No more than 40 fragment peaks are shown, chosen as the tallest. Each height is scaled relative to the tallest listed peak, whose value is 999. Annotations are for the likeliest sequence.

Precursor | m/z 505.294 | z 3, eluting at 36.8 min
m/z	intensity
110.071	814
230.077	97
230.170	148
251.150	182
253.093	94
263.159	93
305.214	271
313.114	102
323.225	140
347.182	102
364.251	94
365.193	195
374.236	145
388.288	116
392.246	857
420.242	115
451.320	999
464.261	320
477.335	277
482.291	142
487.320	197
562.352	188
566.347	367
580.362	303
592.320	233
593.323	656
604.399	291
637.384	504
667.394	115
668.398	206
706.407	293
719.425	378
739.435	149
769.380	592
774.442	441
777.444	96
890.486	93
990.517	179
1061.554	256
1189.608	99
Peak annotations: 110.07 imm. H | 251.15 b2 | 305.21 whole tag | 347.18 b3-18 | 365.19 b3 | 451.32 y1 | 464.26 b4 | 562.35 y2-18 | 580.36 y2 | 592.32 b5 | 667.39 y3
Ranking:
1. HLNVQIAASEK(tmtpro) | 0.99
Mods: a TMTpro tag on K11
Monoisotopic mass: 1512.8585 Da
Cleavages seen: 7 of 10
Neutral mass: 1512.860 Da

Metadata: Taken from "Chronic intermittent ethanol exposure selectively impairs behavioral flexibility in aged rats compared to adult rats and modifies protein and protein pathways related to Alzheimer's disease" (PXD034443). This sample is of Rattus norvegicus origin. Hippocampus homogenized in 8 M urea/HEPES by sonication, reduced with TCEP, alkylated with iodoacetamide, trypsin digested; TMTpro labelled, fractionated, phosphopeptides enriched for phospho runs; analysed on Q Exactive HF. The sample: material: hippocampus; time: young adult (8 weeks old at start); tmt mix: ethanol gavage and water gavage rats; fraction: 19. Proteins were proteolysed with trypsin. The mass spectrometer was Q Exactive HF.